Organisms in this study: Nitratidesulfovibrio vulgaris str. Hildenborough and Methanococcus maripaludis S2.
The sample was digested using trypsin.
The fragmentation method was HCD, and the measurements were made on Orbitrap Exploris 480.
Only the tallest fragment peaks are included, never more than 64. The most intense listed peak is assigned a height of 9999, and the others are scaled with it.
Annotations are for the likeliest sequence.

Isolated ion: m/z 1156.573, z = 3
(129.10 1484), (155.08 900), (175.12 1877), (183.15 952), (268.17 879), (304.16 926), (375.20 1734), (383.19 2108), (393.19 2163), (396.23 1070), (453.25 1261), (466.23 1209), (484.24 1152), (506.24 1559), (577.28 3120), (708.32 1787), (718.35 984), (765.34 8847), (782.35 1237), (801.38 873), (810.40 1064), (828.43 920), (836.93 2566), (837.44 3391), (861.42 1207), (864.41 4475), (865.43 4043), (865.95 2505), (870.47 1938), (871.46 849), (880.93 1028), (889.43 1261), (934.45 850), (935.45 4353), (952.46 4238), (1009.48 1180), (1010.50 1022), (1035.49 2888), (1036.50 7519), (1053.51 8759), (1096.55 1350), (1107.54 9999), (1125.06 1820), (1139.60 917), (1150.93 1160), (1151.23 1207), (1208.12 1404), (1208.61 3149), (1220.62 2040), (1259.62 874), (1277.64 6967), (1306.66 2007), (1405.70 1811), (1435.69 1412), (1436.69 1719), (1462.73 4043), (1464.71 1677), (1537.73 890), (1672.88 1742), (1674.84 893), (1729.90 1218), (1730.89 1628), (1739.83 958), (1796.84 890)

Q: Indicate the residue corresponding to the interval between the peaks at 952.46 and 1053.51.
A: Taking the difference yields 101.05, in agreement with threonine (T), residue mass 101.05.

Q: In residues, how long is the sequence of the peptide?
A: Its length is 35 residues.

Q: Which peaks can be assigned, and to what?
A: {"175.12": "y1 +R", "304.16": "y2 +E", "375.20": "y3 +A", "506.24": "y4 +M", "577.28": "y5 +A", "708.32": "y6 +M", "765.34": "y7 +G", "864.41": "y8 +V", "935.45": "y9 +A", "1036.50": "y10 +T", "1107.54": "y11 +A", "1220.62": "y12 +I", "1277.64": "y13 +G", "1405.70": "y14 +Q", "1462.73": "y15 +G", "1672.88": "y17 +PL", "836.93": "y17++", "1729.90": "y18 +G", "1208.12": "y25++", "393.19": "b4", "782.35": "b7 +PEY", "952.46": "b9 +GI", "1053.51": "b10 +T", "1306.66": "b13 +PGV", "1435.69": "b14 +E", "718.35": "b14++", "828.43": "y17-NH3++", "1674.84": "y34-H2O++", "934.45": "b9-H2O", "1035.49": "b10-H2O", "810.40": "b16-H2O++", "889.43": "b18-H2O++", "155.08": "PG internal", "268.17": "GPL internal", "383.19": "PGVE internal", "396.23": "PLGQ internal", "453.25": "PLGQG internal", "484.24": "PGVET internal", "837.44": "y17++ isotope", "1436.69": "b14 isotope", "1730.89": "y18 isotope"}

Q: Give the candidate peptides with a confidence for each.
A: TPGHPEYGITPGVETTTGPLGQGIATAVGMAMAER - 0.99

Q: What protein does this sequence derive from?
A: Transketolase (tkt, Q728S3, Nitratidesulfovibrio vulgaris), residues 97 to 131.

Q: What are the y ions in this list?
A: y1, y2, y3, y4, y5, y6, y7, y8, y9, y10, y11, y12, y13, y14, y15, y17, y18 and y25.

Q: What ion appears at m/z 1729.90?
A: The peak at m/z 1729.90 belongs to y18, i.e. the last 18 residues (GPLGQGIATAVGMAMAER), charge 1+.